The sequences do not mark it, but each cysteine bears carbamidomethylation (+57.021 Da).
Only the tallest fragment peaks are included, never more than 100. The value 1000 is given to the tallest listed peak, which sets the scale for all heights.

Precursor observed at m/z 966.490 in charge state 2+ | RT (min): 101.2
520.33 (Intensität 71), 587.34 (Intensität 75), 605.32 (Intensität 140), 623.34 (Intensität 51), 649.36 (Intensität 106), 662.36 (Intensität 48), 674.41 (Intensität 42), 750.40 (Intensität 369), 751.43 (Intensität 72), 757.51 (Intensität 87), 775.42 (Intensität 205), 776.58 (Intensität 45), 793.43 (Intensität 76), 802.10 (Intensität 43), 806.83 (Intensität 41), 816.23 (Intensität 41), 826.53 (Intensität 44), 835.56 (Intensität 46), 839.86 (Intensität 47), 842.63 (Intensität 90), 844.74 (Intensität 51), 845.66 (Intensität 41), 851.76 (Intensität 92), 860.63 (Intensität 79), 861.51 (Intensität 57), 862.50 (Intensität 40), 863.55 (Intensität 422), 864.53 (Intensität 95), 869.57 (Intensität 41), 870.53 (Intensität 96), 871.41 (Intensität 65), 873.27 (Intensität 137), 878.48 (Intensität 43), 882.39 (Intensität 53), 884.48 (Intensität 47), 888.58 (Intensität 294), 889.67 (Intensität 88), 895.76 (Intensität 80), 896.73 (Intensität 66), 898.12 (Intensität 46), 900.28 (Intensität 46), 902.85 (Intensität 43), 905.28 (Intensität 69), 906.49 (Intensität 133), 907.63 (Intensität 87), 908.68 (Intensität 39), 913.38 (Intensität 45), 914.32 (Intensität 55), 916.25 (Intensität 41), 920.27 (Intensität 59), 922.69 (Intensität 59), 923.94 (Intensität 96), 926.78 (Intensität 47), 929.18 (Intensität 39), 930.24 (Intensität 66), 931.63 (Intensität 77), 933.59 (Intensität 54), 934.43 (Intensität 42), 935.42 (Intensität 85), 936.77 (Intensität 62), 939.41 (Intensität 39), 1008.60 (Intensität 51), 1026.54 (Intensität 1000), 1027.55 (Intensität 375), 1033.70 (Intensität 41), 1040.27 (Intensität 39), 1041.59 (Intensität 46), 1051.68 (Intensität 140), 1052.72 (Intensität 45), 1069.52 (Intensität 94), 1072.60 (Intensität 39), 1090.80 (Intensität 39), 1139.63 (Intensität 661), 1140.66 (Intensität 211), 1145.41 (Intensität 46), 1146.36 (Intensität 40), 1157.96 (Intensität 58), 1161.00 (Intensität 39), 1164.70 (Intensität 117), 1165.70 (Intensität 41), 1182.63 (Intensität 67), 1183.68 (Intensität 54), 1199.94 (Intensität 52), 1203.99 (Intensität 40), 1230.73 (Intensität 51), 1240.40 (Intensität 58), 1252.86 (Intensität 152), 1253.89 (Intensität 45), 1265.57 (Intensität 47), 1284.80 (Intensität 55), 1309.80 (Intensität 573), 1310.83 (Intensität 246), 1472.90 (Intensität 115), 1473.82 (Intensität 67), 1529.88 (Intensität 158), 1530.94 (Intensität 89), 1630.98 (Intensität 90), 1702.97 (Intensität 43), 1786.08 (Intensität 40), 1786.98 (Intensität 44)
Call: TEATGYGLLYITEELMK
ID confidence: uncertain, 50%
Next best: TEATGYGLLYLTEEMLK - outside chance, 20%; TEATGYGLLYITEEMLK - outside chance, 20%
Peak identities for the leading candidate: 520.33 y4+, 649.36 y5+, 750.40 y6+, 863.55 y7+, 1026.54 y8+, 1139.63 y9+, 1252.86 y10+, 1309.80 y11+, 1472.90 y12+, 1529.88 y13+, 1630.98 y14+, 851.76 y15++, 623.34 b6+, 793.43 b8+, 906.49 b9+, 1069.52 b10+, 1182.63 b11+, 1008.60 y8-H2O+, 842.63 y15-H2O++, 605.32 b6-H2O+, 662.36 b7-H2O+, 775.42 b8-H2O+, 888.58 b9-H2O+, 1051.68 b10-H2O+, 1164.70 b11-H2O+, 878.48 a9+, 1041.59 a10+, 751.43 y6+ isotope, 776.58 b8-H2O+ isotope, 864.53 y7+ isotope, 889.67 b9-H2O+ isotope, 907.63 b9+ isotope, 1027.55 y8+ isotope, 1052.72 b10-H2O+ isotope, 1140.66 y9+ isotope, 1165.70 b11-H2O+ isotope, 1183.68 b11+ isotope, 1253.89 y10+ isotope, 1310.83 y11+ isotope, 1473.82 y12+ isotope, 1530.94 y13+ isotope

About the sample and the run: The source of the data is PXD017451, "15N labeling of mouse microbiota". Sample conditions: organism: Mus musculus gut microbiota; material: stool; treatment: 15N-labelled diet; mixture: labelled sample plus unlabelled day 0 reference. Proteins were cut into peptides with trypsin. The spectra come from LTQ Orbitrap Elite, and fragmentation was by CID. Fragments were measured at unit resolution, so match them within 0.5 m/z.